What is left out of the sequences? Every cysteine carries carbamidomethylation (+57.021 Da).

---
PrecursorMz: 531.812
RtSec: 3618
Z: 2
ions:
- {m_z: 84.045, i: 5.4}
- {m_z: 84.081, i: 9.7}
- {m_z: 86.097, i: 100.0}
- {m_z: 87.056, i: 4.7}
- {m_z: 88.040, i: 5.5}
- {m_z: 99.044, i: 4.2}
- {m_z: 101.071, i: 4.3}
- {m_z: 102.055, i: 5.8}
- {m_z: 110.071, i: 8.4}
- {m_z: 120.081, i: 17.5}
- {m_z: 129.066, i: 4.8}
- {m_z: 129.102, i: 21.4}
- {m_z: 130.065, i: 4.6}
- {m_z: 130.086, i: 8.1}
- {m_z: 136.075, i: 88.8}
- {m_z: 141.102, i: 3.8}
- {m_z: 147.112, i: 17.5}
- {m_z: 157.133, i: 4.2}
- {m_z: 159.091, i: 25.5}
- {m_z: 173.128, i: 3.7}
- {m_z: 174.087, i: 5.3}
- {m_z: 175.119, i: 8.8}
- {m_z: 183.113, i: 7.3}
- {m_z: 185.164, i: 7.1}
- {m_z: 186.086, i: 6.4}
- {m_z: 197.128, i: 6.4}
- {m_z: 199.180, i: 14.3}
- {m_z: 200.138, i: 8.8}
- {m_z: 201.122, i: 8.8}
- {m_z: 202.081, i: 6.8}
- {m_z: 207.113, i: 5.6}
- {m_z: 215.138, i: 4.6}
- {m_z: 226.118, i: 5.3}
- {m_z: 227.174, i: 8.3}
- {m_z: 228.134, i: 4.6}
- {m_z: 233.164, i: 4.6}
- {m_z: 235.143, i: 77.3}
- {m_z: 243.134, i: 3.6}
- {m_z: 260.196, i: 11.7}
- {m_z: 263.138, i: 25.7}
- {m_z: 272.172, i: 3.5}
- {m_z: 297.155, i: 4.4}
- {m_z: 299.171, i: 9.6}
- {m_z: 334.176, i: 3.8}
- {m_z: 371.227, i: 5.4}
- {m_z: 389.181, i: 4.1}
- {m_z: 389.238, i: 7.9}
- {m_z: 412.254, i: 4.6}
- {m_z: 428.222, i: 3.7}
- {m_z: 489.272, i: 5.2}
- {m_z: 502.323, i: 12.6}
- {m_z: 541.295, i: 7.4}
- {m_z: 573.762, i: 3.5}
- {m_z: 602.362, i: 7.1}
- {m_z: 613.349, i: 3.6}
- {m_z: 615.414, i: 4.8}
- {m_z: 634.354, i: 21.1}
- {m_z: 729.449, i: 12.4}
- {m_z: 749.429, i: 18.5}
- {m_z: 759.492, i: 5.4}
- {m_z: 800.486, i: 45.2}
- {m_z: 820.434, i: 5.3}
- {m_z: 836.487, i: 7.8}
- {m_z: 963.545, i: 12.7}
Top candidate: VYANIIELK
Certainty: 0.99
Competing matches: -
Elemental formula: C50H83N11O14
Monoisotopic mass: 1061.6121 Da
Matched intensity: 68%
Backbone bonds with an ion: 7 of 8
Protein match: Uncharacterized protein (A0A7M7QQB5)
Organism: Nasonia vitripennis
Measured neutral mass: 1061.609 Da
Stretches of unproven order: N4-I5
Peaks accounted for: 147.112: y1 | 260.196: y2 | 389.238: y3 | 502.323: y4 | 729.449: y6 | 800.486: y7 | 963.545: y8 | 263.138: b2 | 334.176: b3 | 129.102: y1-H2O | 130.086: y1-NH3 | 371.227: y3-H2O | 235.143: a2 | 186.086: int. AN | 199.180: int. II-CO | 200.138: int. NI-CO | 215.138: int. IE-CO | 227.174: int. II | 228.134: int. NI | 243.134: int. IE | 299.171: int. ANI | 412.254: int. ANII | 84.045: imm(E-H2O) | 84.081: imm(K-NH3) | 86.097: imm(L/I) | 87.056: imm(N) | 102.055: imm(E) | 136.075: imm(Y)

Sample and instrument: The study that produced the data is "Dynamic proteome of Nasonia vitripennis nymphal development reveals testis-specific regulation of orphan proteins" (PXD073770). The sample material stems from Nasonia vitripennis. Cleavage enzyme: trypsin. The measurements were made on Q Exactive HF.